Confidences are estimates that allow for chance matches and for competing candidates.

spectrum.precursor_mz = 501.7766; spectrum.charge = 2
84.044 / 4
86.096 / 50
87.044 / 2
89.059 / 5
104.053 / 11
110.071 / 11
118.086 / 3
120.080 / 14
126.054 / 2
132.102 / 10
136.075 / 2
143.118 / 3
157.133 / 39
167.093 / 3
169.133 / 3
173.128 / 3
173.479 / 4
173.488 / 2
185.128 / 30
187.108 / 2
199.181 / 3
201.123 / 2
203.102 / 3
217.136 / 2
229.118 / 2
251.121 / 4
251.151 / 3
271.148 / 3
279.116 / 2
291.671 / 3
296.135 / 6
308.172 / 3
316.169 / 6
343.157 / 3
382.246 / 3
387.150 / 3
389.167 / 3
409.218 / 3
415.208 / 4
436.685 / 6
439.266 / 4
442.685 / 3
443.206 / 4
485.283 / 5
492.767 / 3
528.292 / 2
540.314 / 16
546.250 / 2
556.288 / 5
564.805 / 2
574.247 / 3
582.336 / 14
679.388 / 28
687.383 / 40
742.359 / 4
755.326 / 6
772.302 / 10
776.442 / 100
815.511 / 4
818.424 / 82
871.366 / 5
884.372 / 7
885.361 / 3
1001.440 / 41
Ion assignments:
* 132.102 = y1 +L
* 382.246 = y3 +HL
* 439.266 = y4 +G
* 540.314 = y5 +T
* 687.383 = y6 +F
* 818.424 = y7 +M
* 185.128 = b2 +AL
* 316.169 = b3 +M
* 157.133 = a2
* 492.767 = precursor-H2O++
* 251.121 = int MF-CO
* 251.151 = int HL
* 279.116 = int MF
* 296.135 = int TGH
* 308.172 = int GHL
* 409.218 = int TGHL
* 443.206 = int FTGH
* 86.096 = L/I immonium
* 104.053 = M immonium
* 110.071 = H immonium
* 120.080 = F immonium
Best candidate: ALMFTGHLL (secure, 99%)
Modifications: none | Chemical formula: C47H75N11O11S | Calculated monoisotopic mass: 1001.5368 Da | Error: +1.8 ppm | Cleavages seen: 6 of 8 | Protein match: Dermatan-sulfate epimerase-like protein (DSEL, Q8IZU8) | Residues: 2-10

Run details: The sample was taken from Homo sapiens. Experimental condition: run type: fraction series; strain: SK-N-MC expressing HLA-A*02:01; material: cells; health: Ewing sarcoma; treatment: untreated; extract: HLA class I peptides (bb7.2 immunoprecipitation); fraction: 5. The peptides were not produced by a protease digestion step. The spectra were recorded on Orbitrap Fusion.